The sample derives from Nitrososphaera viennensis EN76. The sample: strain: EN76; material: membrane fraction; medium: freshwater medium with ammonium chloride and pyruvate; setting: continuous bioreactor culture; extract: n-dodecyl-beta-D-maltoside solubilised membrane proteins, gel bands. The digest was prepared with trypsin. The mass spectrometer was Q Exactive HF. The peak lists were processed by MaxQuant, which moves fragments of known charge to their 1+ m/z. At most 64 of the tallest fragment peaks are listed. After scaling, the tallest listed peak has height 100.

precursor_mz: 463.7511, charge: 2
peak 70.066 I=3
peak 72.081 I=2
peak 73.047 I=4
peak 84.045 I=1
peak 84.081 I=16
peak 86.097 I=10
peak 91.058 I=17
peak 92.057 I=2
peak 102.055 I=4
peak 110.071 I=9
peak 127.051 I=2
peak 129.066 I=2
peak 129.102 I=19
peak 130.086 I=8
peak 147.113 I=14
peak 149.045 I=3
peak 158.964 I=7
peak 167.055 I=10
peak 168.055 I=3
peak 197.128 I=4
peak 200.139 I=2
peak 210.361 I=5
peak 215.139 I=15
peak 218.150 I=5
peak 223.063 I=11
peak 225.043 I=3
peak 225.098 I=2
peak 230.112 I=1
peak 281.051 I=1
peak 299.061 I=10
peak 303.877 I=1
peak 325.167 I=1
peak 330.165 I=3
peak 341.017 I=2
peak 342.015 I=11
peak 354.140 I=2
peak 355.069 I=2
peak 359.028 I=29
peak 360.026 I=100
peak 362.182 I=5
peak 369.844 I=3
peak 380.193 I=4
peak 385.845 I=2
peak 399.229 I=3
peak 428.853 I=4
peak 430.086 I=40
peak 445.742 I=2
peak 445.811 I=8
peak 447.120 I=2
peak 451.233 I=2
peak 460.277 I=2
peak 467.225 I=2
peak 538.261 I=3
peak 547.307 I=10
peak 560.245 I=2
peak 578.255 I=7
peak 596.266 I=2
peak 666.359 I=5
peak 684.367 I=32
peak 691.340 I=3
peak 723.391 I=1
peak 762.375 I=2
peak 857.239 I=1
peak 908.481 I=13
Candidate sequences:
* EIHSELAK (confidence 99%)
Chemical formula: C40H67N11O14
Precursor error: +0.8 ppm
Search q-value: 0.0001
Source protein: Putative GTP binding protein (NVIE_006170, A0A060HHK9)
Protein's organism: Nitrososphaera viennensis
Neutral mass: 925.488 Da
Stretches of unproven order: none
Identified fragments: Imm-E-H2O at 84.05 | Imm-K-NH3 at 84.08 | Imm-L/I at 86.10 | a1 at 102.06 | Imm-H at 110.07 | y1-H2O at 129.10 | y1-NH3 at 130.09 | y1 at 147.11 | y2-H2O at 200.14 | a2 at 215.14 | y2 at 218.15 | int. SEL at 330.17 | int. HSE at 354.14 | b3-H2O at 362.18 | b3 at 380.19 | y7++ at 399.23 | y4 at 460.28 | b4 at 467.23 | y5 at 547.31 | b5-H2O at 578.26 | b5 at 596.27 | y6-H2O at 666.36 | y6 at 684.37 | b6-H2O at 691.34 | b7-H2O at 762.38